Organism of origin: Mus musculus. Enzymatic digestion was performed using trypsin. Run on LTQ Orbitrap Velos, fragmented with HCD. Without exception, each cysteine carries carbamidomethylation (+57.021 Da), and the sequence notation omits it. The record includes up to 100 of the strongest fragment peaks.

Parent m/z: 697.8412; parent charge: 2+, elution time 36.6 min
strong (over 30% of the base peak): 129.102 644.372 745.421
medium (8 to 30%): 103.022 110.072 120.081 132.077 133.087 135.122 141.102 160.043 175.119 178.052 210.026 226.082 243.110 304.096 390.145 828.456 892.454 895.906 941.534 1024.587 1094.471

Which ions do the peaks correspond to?
175.12 [y1 +R]; 644.37 [y6]; 745.42 [y7 +T]; 892.45 [y8 +M(ox)]; 243.11 [b2 +NQ]; 390.15 [b3 +M(ox)]; 828.46 [y8-CH4SO]; 226.08 [b2-NH3]

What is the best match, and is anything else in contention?
NQM(ox)LM(ox)TPTLASR - 99%

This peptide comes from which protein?
Inner centromere protein (Incenp, Q9WU62), residues 476 to 487.